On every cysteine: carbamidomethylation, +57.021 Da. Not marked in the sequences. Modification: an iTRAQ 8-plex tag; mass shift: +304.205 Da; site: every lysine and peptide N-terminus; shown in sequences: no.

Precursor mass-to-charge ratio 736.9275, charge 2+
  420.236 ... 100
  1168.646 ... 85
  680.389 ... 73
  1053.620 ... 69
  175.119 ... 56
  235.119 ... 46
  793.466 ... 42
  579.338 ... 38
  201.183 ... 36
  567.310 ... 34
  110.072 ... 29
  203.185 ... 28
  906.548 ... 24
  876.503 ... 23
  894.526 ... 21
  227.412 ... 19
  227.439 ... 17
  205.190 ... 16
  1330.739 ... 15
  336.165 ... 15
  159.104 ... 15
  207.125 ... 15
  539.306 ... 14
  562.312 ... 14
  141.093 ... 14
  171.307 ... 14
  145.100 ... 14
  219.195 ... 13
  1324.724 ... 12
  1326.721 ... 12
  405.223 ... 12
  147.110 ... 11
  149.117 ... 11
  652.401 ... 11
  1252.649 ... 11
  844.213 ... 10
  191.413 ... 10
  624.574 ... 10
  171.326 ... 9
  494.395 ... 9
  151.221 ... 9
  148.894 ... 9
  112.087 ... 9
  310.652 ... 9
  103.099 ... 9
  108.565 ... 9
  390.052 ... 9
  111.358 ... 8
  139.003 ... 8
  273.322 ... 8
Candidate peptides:
1. DFLITPHVAR	99%
Mods: only the fixed ones | Calculated mass: 1471.8454 Da | Intensity explained: 58% | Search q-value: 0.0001 | Source protein: E3 SUMO-protein ligase RanBP2 (RANBP2, A0A452EEB3) | Residues: 2307-2316 | Organism: Capra hircus | Observed mass: 1471.840 Da | Residues the ladder does not order: P6-A9
Ion assignments: b1 420.236, b3 680.389, y9 1053.620, y1 175.119, int PH 235.119, b4 793.466, y5 579.338, b2 567.310, imm(H) 110.072, y8 906.548, b5-H2O 876.503, b5 894.526, int TPH 336.165, int PH-CO 207.125, a2 539.306, y5-NH3 562.312, int PHVA 405.223, a3 652.401, imm(R-NH3) 112.087

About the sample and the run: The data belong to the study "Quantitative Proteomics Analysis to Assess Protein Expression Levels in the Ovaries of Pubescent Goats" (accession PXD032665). The sample is from Capra hircus. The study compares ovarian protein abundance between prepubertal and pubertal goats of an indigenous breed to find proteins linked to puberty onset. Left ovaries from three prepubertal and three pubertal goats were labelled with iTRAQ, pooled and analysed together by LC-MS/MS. Sample conditions: strain: Anhui white goat; material: ovary; itraq mix: prepubertal and pubertal ovaries. Protein digestion was performed with trypsin. Instrument used: Q Exactive HF.